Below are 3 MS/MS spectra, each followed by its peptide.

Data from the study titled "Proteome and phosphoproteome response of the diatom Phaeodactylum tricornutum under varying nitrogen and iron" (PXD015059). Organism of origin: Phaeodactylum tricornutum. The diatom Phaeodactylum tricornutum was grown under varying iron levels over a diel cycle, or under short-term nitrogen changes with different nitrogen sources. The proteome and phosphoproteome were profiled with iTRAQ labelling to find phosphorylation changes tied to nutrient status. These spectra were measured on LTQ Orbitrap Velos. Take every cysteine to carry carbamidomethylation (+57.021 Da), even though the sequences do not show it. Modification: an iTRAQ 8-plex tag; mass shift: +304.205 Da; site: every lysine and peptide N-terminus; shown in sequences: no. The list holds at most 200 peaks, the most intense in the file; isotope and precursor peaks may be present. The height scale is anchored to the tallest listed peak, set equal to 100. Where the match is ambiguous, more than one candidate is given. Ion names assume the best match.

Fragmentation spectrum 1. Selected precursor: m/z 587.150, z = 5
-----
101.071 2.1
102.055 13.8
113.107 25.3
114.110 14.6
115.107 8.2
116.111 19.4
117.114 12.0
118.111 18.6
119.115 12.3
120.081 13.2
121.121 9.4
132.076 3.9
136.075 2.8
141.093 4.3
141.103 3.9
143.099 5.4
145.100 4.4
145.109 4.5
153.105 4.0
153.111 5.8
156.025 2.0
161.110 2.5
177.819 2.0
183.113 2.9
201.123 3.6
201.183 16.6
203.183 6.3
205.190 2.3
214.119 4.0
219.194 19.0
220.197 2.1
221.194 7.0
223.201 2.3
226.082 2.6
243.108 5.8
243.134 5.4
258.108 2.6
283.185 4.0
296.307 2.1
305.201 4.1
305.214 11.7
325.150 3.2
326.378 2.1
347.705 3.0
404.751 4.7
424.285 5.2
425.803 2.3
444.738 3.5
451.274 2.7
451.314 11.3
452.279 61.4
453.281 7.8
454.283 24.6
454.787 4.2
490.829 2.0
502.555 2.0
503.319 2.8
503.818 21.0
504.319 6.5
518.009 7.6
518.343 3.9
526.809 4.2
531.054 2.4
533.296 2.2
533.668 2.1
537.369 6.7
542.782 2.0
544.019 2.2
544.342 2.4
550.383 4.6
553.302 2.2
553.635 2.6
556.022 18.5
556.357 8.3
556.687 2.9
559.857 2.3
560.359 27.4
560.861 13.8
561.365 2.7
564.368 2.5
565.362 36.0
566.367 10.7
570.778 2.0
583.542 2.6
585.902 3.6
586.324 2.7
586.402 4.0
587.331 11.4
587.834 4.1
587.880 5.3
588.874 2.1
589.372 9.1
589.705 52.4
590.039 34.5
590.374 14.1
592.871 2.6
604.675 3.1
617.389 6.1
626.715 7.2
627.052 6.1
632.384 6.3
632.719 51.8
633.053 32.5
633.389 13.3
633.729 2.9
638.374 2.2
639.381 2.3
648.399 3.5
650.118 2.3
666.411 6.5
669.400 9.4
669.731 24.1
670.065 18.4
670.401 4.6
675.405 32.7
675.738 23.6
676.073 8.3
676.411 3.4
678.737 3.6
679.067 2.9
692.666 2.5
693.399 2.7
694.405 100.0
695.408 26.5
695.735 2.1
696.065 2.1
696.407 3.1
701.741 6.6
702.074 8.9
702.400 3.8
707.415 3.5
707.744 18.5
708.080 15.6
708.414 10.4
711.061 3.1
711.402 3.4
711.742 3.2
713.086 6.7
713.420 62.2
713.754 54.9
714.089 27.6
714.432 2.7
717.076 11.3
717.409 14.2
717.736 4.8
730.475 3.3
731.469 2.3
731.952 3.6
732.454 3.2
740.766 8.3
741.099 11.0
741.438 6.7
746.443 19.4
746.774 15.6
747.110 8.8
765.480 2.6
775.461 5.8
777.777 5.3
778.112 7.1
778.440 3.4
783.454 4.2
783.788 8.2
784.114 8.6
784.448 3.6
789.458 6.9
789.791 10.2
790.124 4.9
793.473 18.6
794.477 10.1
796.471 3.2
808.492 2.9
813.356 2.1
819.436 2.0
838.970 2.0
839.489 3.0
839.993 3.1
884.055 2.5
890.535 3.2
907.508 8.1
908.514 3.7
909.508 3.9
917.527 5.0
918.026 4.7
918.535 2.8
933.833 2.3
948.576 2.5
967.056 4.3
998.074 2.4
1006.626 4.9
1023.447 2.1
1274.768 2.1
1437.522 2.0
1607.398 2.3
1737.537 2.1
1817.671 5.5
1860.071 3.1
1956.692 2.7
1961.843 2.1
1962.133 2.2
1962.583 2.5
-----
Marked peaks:
694.405	b3
713.420	y13(3+)
452.279	b1
713.754	y13(3+) isotope
589.705	y10(3+)
632.719	y11(3+)
565.362	b2
590.039	y10(3+) isotope
675.405	y12(3+)
633.053	y11(3+) isotope
714.089	y13(3+) 2nd isotope
560.359	y7(2+)
695.408	b3 isotope
113.107	reporter ion
454.283	y5(2+)
675.738	y12(3+) isotope
503.818	y6(2+)
116.111	reporter ion
746.443	y14(3+)
118.111	reporter ion
793.473	b4
556.022	y9(3+)
746.774	y14(3+) isotope
114.110	reporter ion
590.374	y10(3+) 2nd isotope
102.055	imm E
560.861	y7(2+) isotope
633.389	y11(3+) 2nd isotope
119.115	reporter ion
117.114	reporter ion
305.214	tag ion
451.314	y1
566.367	b2 isotope
789.791	y15(3+) isotope
794.477	b4 isotope
121.121	reporter ion
747.110	y14(3+) 2nd isotope
676.073	y12(3+) 2nd isotope
556.357	y9(3+) isotope
115.107	reporter ion
907.508	b5
453.281	b1 isotope
518.009	y8(3+)
789.458	y15(3+)
537.369	a2
504.319	y6(2+) isotope
666.411	a3
775.461	b4-H2O
243.108	internal NQ
243.134	internal LE
424.285	a1
1006.626	y6
790.124	y15(3+) 2nd isotope
404.751	y4(2+)
454.787	y5(2+) isotope
214.119	internal VN
518.343	y8(3+) isotope
909.508	b5 2nd isotope
908.514	b5 isotope
648.399	internal TNK
676.411	y12(3+) 3rd isotope
890.535	y5-NH3
696.407	b3 2nd isotope
808.492	y4
556.687	y9(3+) 2nd isotope
633.729	y11(3+) 3rd isotope
561.365	y7(2+) 2nd isotope
714.432	y13(3+) 3rd isotope
583.542	precursor-NH3(5+)
765.480	a4
258.108	internal QE
948.576	y11(2+)
884.055	y10(2+)
101.071	imm Q
Hits:
* FLEVNQETNKLVVSNRK as its M+1 isotope: 0.98
PTMs: only the fixed ones
Calculated mass: 2929.7117 Da
Intensity explained: 66%
Order taken from the database: S14-R16

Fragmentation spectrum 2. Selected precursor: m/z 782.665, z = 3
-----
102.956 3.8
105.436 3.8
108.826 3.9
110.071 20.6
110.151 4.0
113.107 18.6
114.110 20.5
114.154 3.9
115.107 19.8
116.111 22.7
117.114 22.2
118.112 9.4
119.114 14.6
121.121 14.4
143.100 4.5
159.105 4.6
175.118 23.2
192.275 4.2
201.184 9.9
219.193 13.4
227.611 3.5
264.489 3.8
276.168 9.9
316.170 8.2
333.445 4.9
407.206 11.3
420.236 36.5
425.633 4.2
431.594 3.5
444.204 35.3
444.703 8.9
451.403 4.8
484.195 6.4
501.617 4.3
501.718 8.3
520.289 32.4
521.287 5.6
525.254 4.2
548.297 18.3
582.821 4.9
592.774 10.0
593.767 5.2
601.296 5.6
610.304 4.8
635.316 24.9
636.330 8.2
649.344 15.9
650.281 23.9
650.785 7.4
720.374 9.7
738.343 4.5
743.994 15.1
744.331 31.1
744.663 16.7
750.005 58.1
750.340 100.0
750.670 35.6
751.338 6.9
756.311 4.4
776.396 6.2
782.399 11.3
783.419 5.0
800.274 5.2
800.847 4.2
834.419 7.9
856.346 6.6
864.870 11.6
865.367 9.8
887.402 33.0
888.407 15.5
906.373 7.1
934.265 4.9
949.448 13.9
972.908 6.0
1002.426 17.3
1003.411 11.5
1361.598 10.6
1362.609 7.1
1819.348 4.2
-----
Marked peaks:
750.340	y6
750.005	precursor-H3PO4(3+)
420.236	b1
444.204	y7(2+)
887.402	y7
520.289	y4
635.316	y5
650.281	y11-H3PO4(2+)
175.118	y1
116.111	reporter ion
117.114	reporter ion
110.071	imm H
114.110	reporter ion
115.107	reporter ion
113.107	reporter ion
548.297	b2
1002.426	y8
649.344	b3
888.407	y7 isotope
119.114	reporter ion
121.121	reporter ion
949.448	b6
864.870	b13-H3PO4(2+)
407.206	y3
1361.598	b10-H3PO4
592.774	y10-H3PO4(2+)
276.168	y2
865.367	b13-H3PO4(2+) isotope
720.374	b4
118.112	reporter ion
444.703	y7(2+) isotope
501.718	y8(2+)
636.330	y5 isotope
834.419	b5
650.785	y11-H3PO4(2+) isotope
1362.609	b10-H3PO4 isotope
751.338	y6 isotope
856.346	b12(2+)
521.287	y4 isotope
Hits:
* DQTANDDS[+79.9663]LDHDDIMTR: 0.99
PTMs: phosphorylation on S8
Calculated mass: 2344.9786 Da
Intensity explained: 72%
Order taken from the database: D7-L9

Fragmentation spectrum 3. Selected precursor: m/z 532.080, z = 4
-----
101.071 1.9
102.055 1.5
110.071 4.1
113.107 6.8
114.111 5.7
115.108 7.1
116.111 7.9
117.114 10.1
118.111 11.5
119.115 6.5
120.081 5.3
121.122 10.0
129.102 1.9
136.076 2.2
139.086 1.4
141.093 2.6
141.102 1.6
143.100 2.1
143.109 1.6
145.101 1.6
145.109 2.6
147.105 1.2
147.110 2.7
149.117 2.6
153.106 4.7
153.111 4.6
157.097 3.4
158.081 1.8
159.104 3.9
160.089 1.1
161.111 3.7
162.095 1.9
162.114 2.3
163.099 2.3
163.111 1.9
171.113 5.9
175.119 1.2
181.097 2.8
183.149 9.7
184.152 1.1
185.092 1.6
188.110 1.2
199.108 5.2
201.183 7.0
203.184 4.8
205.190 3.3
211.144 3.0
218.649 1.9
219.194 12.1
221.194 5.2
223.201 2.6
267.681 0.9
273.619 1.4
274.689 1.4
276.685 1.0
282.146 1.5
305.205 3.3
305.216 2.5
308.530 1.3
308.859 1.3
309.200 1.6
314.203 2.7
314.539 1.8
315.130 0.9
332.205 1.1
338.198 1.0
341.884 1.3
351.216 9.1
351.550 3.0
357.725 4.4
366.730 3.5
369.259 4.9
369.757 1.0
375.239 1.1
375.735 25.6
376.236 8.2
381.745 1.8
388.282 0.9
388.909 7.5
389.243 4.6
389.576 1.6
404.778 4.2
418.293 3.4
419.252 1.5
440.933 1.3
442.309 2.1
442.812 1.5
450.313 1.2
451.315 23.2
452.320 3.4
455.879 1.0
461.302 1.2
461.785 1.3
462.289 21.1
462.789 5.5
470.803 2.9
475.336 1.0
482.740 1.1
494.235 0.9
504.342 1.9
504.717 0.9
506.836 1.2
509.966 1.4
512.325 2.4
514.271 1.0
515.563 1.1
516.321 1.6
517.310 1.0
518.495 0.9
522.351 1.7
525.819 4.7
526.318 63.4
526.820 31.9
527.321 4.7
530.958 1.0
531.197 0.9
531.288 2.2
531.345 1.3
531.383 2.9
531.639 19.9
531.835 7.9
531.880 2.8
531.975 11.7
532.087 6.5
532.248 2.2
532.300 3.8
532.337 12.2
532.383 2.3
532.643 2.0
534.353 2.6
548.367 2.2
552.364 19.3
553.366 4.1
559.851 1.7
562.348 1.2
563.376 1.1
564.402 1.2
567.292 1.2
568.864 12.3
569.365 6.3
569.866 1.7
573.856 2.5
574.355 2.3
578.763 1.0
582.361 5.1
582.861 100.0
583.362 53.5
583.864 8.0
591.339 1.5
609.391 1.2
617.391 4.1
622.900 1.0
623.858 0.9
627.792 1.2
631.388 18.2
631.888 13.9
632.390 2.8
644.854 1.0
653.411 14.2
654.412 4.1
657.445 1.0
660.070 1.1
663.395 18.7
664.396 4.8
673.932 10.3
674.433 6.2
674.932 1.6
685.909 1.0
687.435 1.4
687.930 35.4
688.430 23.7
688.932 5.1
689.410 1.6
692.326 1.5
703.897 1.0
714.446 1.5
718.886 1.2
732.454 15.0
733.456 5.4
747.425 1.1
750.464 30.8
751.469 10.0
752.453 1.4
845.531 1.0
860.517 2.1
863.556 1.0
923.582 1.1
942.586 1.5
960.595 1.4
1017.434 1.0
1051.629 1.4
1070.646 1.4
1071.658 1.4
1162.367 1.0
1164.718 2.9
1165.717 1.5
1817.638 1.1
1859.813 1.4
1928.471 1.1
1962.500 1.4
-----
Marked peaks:
582.861	b5(2+)
526.318	b4(2+)
583.362	b5(2+) isotope
687.930	b7(2+)
526.820	b4(2+) isotope
750.464	y4
375.735	y4(2+)
688.430	b7(2+) isotope
451.315	y1
462.289	b3(2+)
552.364	y2
631.388	b6(2+)
732.454	y4-H2O
653.411	y3
631.888	b6(2+) isotope
532.337	precursor(4+) 2nd isotope
118.111	reporter ion
117.114	reporter ion
121.122	reporter ion
751.469	y4 isotope
183.149	internal LP-CO
376.236	y4(2+) isotope
583.864	b5(2+) 2nd isotope
116.111	reporter ion
531.835	precursor(4+)
115.108	reporter ion
113.107	reporter ion
119.115	reporter ion
532.087	precursor(4+) isotope
171.113	internal PT-CO
114.111	reporter ion
462.789	b3(2+) isotope
733.456	y4-H2O isotope
199.108	internal PT
688.932	b7(2+) 2nd isotope
369.259	b1(2+)
527.321	b4(2+) 2nd isotope
404.778	b2(2+)
553.366	y2 isotope
654.412	y3 isotope
366.730	y4-H2O(2+)
452.320	y1 isotope
211.144	internal LP
1164.718	b5
632.390	b6(2+) 2nd isotope
181.097	internal PT-H2O
534.353	y2-H2O
573.856	b5-H2O(2+)
305.216	tag ion
574.355	b5-H2O(2+) isotope
101.071	imm Q
942.586	y6-H2O
1165.717	b5 isotope
1051.629	b4
960.595	y6
923.582	b3
184.152	internal LP-CO isotope
517.310	b4-H2O(2+)
845.531	y5-H2O
276.685	y2(2+)
369.757	b1(2+) isotope
315.130	internal ADQ
267.681	y2-H2O(2+)
Hits:
* KADQLPLPTTK as its M+1 isotope: 0.99
PTMs: only the fixed ones
Calculated mass: 2123.3082 Da
Intensity explained: 66%
Order taken from the database: none